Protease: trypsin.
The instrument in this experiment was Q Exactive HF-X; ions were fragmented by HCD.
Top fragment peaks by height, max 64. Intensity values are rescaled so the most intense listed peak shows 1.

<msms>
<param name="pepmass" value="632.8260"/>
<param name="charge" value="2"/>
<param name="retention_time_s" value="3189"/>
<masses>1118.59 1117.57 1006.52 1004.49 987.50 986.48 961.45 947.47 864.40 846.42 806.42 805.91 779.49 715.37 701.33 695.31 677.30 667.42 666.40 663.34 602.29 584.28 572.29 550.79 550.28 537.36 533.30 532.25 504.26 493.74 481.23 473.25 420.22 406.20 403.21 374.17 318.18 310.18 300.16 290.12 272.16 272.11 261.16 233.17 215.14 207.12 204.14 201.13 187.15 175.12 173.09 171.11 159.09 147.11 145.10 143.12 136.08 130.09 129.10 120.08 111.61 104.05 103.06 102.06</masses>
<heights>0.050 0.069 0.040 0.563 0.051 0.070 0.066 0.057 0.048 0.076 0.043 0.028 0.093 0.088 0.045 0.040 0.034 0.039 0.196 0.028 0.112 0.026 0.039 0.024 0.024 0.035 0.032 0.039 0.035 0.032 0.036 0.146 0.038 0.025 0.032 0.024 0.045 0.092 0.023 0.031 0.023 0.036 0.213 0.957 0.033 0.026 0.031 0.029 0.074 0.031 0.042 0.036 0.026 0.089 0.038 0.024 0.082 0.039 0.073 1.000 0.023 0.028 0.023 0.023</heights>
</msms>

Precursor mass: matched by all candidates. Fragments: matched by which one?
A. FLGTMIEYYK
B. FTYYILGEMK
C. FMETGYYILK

Option A. Matches among the b and y ions: 11 for A, 3 for B and 2 for C.

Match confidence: 99%
Ions assigned: 102.06 (imm E), 104.05 (imm M), 120.08 (imm F), 129.10 (y1-H2O), 130.09 (y1-NH3), 136.08 (imm Y), 143.12 (int(LG-CO)), 147.11 (y1), 171.11 (int(LG)), 233.17 (a2), 261.16 (b2), 272.11 (int(GTM-H2O)), 272.16 (int(LGT)), 290.12 (int(GTM)), 310.18 (y2), 318.18 (b3), 403.21 (int(LGTM)), 406.20 (int(IEY)), 473.25 (y3), 493.74 (y8-H2O^2), 550.28 (y9-H2O^2), 584.28 (y4-H2O), 602.29 (y4), 715.37 (y5), 846.42 (y6), 947.47 (y7), 986.48 (y8-H2O), 1004.49 (y8), 1117.57 (y9)